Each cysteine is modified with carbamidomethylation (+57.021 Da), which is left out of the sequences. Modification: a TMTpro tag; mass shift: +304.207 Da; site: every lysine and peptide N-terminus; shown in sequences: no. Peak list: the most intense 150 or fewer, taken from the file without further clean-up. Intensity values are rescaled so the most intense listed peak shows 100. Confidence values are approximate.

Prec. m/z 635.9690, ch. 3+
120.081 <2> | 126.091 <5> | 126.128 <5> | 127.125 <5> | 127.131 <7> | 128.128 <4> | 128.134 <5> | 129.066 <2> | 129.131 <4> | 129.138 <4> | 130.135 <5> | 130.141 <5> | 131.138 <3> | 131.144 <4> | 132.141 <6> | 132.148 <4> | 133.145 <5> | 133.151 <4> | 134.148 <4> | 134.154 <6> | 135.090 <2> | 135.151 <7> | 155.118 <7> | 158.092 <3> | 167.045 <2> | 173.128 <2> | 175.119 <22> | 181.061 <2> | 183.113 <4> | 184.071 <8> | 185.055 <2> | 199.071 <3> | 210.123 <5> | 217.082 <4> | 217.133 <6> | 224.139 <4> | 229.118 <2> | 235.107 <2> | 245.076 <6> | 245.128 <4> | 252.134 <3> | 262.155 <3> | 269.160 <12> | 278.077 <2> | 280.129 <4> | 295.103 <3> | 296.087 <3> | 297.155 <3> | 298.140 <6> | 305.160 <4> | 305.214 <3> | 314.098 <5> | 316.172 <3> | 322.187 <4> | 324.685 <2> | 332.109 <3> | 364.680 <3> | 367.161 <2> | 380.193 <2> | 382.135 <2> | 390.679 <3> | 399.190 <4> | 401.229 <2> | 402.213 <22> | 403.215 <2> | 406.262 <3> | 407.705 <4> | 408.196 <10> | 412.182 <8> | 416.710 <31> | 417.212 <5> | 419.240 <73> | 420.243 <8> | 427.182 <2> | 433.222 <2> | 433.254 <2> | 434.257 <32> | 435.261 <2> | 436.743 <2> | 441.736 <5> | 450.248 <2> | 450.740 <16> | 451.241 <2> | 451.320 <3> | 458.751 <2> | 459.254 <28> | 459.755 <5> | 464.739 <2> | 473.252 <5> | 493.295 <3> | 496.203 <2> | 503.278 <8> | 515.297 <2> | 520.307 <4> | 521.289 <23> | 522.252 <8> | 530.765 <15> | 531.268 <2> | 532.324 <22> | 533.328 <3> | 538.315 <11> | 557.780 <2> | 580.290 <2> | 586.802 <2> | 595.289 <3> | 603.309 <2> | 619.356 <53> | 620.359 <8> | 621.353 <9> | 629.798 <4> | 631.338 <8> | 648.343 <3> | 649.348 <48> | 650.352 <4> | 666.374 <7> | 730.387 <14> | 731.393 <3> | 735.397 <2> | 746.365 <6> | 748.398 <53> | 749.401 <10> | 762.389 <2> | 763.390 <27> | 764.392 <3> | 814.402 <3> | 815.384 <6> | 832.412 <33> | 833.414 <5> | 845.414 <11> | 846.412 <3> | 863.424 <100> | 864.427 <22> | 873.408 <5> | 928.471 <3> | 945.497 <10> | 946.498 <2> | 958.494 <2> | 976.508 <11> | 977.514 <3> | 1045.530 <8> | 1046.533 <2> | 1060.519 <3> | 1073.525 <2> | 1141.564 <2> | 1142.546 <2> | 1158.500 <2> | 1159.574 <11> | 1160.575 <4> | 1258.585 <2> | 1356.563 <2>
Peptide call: ESQNS[+79.9663]LDESLPFR
ID confidence: 0.99
Modified residues: phosphorylation on S5; Calculated monoisotopic mass: 1904.8842 Da; Intensity explained: 72%; Backbone bonds with an ion: 12 of 12; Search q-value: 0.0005; From protein: Putative RNA polymerase II subunit B1 CTD phosphatase RPAP2 (RPAP2, Q8IXW5); Species: Homo sapiens; Residues whose order the peaks leave open: none
Interpreted peaks: 120.08 = Imm-F, 126.13 = reporter, 127.13 = reporter, 127.13 = reporter, 128.13 = reporter, 128.13 = reporter, 129.13 = reporter, 129.14 = reporter, 130.14 = reporter, 130.14 = reporter, 131.14 = reporter, 131.14 = reporter, 132.14 = reporter, 132.15 = reporter, 133.15 = reporter, 133.15 = reporter, 134.15 = reporter, 134.15 = reporter, 135.15 = reporter, 158.09 = y1-NH3, 175.12 = y1, 199.07 = internal-ES-H2O, 210.12 = y3++, 217.08 = internal-ES, 217.13 = internal-PF-CO, 229.12 = internal-LD, 245.08 = internal-DE, 245.13 = internal-PF, 305.16 = y2-NH3, 305.21 = cleaved tag, 314.10 = internal-DES-H2O, 322.19 = y2, 332.11 = internal-DES, 401.23 = y3-H2O, 402.21 = y3-NH3, 403.22 = y3-NH3 isotope, 406.26 = a1, 419.24 = y3, 420.24 = y3 isotope, 434.26 = b1, 435.26 = b1 isotope, 493.30 = a2, 503.28 = b2-H2O, 515.30 = y4-NH3, 521.29 = b2, 532.32 = y4, 533.33 = y4 isotope, 580.29 = y10-H3PO4++, 603.31 = parent-H3PO4+++, 619.36 = y5, 620.36 = y5 isotope, 621.35 = a3, 631.34 = b3-H2O, 649.35 = b3, 650.35 = b3 isotope, 730.39 = y6-H2O, 731.39 = y6-H2O isotope, 735.40 = a4, 746.37 = b4-NH3, 748.40 = y6, 749.40 = y6 isotope, 763.39 = b4, 764.39 = b4 isotope, 832.41 = b5-H3PO4, 833.41 = b5-H3PO4 isotope, 845.41 = y7-H2O, 846.41 = y7-H2O isotope, 863.42 = y7, 864.43 = y7 isotope, 945.50 = b6-H3PO4, 946.50 = b6-H3PO4 isotope, 958.49 = y8-H2O, 976.51 = y8, 977.51 = y8 isotope, 1045.53 = y9-H3PO4, 1046.53 = y9-H3PO4 isotope, 1060.52 = b7-H3PO4, 1158.50 = b7, 1159.57 = y10-H3PO4, 1160.58 = y10-H3PO4 isotope, 1356.56 = b9-H2O

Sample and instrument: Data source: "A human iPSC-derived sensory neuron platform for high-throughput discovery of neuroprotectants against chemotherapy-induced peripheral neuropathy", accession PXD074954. The specimen is from Homo sapiens. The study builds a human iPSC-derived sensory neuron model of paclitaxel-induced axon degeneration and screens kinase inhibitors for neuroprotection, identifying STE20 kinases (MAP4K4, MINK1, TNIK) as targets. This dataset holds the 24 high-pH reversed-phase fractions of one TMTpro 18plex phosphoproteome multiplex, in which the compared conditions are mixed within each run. Sample details: run type: fraction series; extract: Fe-NTA phosphopeptide enrichment; fraction: 19. The proteins had been digested by trypsin. Acquisition: HCD on Orbitrap Ascend.